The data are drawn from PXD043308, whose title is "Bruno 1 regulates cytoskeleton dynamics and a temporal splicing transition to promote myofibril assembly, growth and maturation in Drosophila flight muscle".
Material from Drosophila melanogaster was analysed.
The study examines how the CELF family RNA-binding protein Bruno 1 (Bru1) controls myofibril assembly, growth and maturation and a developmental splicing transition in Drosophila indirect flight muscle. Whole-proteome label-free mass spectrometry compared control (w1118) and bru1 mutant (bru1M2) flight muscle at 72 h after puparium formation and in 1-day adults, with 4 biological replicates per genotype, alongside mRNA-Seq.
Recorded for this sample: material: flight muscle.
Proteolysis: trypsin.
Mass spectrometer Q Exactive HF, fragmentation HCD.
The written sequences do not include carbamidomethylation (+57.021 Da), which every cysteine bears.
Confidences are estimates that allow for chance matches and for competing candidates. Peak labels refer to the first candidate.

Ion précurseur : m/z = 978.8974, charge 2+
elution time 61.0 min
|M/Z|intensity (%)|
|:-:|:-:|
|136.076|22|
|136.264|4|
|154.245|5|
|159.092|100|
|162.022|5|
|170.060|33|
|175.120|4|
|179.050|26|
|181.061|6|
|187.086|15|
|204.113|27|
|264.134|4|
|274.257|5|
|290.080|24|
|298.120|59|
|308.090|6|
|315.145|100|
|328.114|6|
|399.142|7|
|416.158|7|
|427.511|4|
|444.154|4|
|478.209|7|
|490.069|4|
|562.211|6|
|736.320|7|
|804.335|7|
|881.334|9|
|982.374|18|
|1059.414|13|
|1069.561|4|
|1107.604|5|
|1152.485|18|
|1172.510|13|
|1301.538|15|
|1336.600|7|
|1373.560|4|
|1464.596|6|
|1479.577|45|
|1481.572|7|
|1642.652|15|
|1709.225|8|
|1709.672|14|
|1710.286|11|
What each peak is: 179.050 [y1 +C], 308.090 [y2 +E], 881.334 [y6], 982.374 [y7 +T], 1152.485 [y9 +AV], 1479.577 [y12 +PDD], 1642.652 [y13 +Y], 315.145 [b2 +WQ], 478.209 [b3 +Y], 1373.560 [b11], 290.080 [y2-H2O], 298.120 [b2-NH3], 328.114 [int(PDD)], 399.142 [int(THC)], 562.211 [int(THCY)], 136.076 [imm(Y)], 159.092 [imm(W)]
Likeliest peptide: WQYPDDAVTHCYLEC - 99%
Calculated monoisotopic mass: 1955.7818 Da
Bonds covered: 8 of 14
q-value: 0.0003
Protein match: General odorant-binding protein 99b (Obp99b, Q9VAI6)
Location: 57-71
Measured neutral mass: 1955.780 Da
Specificity: one end was not made by the enzyme
Residues whose order the peaks leave open: W1-Q2, P4-D6, A7-V8, H10-C11, Y12-L13